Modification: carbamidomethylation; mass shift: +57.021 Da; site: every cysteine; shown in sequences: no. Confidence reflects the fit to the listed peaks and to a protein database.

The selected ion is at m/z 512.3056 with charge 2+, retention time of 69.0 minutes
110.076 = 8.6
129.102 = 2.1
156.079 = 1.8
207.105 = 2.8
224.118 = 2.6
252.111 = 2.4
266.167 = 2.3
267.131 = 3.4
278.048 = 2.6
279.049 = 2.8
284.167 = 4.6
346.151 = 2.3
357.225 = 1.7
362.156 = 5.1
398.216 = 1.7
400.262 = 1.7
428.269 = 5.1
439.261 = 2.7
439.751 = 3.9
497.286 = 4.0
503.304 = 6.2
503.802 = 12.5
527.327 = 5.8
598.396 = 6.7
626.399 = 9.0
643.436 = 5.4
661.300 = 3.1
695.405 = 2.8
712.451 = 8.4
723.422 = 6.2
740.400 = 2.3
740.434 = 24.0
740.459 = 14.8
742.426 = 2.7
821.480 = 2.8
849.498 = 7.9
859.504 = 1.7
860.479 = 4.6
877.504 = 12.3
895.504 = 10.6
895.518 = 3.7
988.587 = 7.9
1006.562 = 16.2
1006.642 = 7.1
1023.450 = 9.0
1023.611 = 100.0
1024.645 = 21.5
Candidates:
#1 RSLAVVNHK - near certain
Elemental formula: C44H78N16O12
Theoretical neutral mass: 1022.5985 Da
Cleavages seen: 6 of 8
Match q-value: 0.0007
Source protein: Fumarate hydratase class II (fumC, O25883)
Precursor neutral mass: 1022.597 Da
Ion assignments:
y2	284.17
y3	398.22
y4	497.29
b3	357.23
b4	428.27
b5	527.33
b6	626.40
b7	740.43
b8	877.50
b8^2	439.26
y1-H2O	129.10
y8-H2O	849.50
b7-NH3	723.42
b8-H2O	859.50
b8-NH3	860.48
a7	712.45
prec-H2O^2	503.30
prec-NH3^2	503.80
prec	1023.61

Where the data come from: Experimental condition: organism: Helicobacter pylori. Enzyme: trypsin.